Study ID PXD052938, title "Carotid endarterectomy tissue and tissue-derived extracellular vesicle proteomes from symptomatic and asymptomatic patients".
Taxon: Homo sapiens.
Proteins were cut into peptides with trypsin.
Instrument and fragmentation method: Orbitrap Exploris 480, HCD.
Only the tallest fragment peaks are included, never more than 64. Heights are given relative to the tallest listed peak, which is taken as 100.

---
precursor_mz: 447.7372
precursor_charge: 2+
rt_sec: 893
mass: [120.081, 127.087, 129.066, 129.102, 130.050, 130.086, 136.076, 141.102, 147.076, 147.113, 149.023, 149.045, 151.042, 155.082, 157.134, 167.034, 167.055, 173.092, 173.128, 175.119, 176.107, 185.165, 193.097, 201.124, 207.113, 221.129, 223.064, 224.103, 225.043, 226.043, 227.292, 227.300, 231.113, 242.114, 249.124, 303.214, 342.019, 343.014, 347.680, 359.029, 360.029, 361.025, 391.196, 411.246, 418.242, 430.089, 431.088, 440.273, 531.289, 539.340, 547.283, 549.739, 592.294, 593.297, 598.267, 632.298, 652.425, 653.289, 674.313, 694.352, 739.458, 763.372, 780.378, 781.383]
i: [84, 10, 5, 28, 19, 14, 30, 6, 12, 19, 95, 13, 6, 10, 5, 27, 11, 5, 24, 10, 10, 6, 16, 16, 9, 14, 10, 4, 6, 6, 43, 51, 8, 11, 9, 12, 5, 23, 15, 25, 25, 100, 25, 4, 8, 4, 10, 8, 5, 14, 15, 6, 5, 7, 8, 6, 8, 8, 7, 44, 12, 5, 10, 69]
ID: ISFEDRK
Reliability: secure, 99%
Molecular formula: C39H63N11O13
Error: -0.9 ppm
Share of listed intensity explained: 33%
Bonds covered: 6 of 6
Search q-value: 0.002
Source protein: Filamin-A (FLNA, P21333)
Location: 2283-2289
Organism: Homo sapiens
Neutral mass: 893.460 Da
Cleavage: one end was not made by the enzyme
Order not fixed by the main ion series: none
Assigned peaks: Imm-F at 120.081, y6 at 781.383, y5 at 694.352, y1-H2O at 129.102, y6^2 at 391.196, a2 at 173.128, y1 at 147.113, b2 at 201.124, y5^2 at 347.680, y4 at 547.283, y1-NH3 at 130.086, y2 at 303.214, y3 at 418.242, y6-H2O at 763.372